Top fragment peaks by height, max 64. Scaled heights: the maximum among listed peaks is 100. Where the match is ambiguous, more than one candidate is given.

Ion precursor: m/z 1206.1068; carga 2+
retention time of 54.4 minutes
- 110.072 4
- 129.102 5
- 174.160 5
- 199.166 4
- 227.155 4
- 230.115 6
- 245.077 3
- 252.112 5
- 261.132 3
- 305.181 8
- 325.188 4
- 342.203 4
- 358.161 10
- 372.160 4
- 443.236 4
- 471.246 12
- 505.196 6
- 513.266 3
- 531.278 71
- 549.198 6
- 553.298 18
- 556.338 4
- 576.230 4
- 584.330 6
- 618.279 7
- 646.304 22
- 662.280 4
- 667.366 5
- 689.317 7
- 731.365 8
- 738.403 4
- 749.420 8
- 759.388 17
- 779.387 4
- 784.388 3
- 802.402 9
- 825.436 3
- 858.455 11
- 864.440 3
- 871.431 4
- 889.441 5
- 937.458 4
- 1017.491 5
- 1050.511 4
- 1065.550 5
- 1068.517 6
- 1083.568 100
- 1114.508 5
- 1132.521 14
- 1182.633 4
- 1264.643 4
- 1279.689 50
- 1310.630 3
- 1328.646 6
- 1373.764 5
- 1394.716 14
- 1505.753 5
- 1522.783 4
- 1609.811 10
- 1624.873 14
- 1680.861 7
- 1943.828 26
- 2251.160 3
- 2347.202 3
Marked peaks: 305.181 -> y3; 531.278 -> y5; 646.304 -> y6; 759.388 -> y7; 858.455 -> y8; 1083.568 -> y10; 1182.633 -> y11; 1279.689 -> y12; 1394.716 -> y13; 1522.783 -> y14; 1609.811 -> y15; 1680.861 -> y16; 342.203 -> b3; 471.246 -> b4; 584.330 -> b5; 731.365 -> b6; 802.402 -> b7; 889.441 -> b8; 1017.491 -> b9; 1132.521 -> b10; 1328.646 -> b12; 129.102 -> y1-H2O; 513.266 -> y5-H2O; 1065.550 -> y10-H2O; 1505.753 -> y14-NH3; 667.366 -> b6-CH4SO; 738.403 -> b7-CH4SO; 784.388 -> b7-H2O; 825.436 -> b8-CH4SO; 871.431 -> b8-H2O; 1068.517 -> b10-CH4SO; 1114.508 -> b10-H2O; 1264.643 -> b12-CH4SO; 1310.630 -> b12-H2O; 556.338 -> a5; 245.077 -> int(DE); 325.188 -> int(VPQ); 358.161 -> int(LDE); 505.196 -> int(DELM[+15.9949]); 553.298 -> int(PQVLD)
Proposed peptides:
#1 LLDELM[+15.9949]ASQDPVPQVLDPESAK | 0.99
Error: +2.2 ppm | Intensity explained: 78% | Bond coverage: 15 of 21 | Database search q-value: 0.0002 | Measured neutral mass: 2410.199 Da | Order taken from the database: L1-D3, P13-Q14, P18-E19, S20-K22

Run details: Proteolysis was carried out with trypsin.